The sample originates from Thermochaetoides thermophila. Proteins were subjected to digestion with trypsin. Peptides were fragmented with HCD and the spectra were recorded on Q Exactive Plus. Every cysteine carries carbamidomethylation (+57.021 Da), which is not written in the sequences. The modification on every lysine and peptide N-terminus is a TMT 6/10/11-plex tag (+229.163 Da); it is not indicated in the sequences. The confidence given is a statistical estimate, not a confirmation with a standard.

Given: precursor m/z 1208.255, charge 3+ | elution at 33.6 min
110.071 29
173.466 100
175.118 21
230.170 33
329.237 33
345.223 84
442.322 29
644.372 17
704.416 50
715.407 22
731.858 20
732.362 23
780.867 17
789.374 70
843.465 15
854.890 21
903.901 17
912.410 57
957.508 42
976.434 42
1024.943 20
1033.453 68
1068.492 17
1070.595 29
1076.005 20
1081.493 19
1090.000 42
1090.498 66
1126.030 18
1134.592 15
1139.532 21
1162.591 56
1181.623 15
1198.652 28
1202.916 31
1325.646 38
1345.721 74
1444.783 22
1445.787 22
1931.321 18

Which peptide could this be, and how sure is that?
* VIFDTNNEYHDMDQNLVFQLNQAAIDGIR	good

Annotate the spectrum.
y(3) = 345.22, y(12) = 1345.72, b(11)++ = 789.37, b(15)++ = 1033.45, b(16)++ M+1 = 1090.50, b(13)++ = 912.41, b(8) = 1162.59, b(4) = 704.42, b(14)++ = 976.43, b(16)++ = 1090.00, y(9) = 957.51, b(9) = 1325.65, b(1) = 329.24, intact tag = 230.17, y(10) = 1070.60, imm. H = 110.07, b(2) = 442.32, y(11) = 1198.65, b(10)++ M+1 = 732.36, y(7) = 715.41, y(13) M+1 = 1445.79, y(13) = 1444.78, b(17)++ = 1139.53, y(1) = 175.12, b(12)++ = 854.89, b(10)++ = 731.86, b(15)-NH3++ = 1024.94, b(16)-NH3++ = 1081.49, y(6) = 644.37, b(13)-NH3++ = 903.90, b(11)-NH3++ = 780.87, y(8) = 843.47, a(8) = 1134.59, y(11)-NH3 = 1181.62

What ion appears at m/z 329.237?
m/z 329.237 = b(1); the first residue (V), charge 1+.

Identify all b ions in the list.
b1, b2, b4, b8, b9, b10, b11, b12, b13, b14, b15, b16 and b17.

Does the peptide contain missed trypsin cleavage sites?
No missed sites.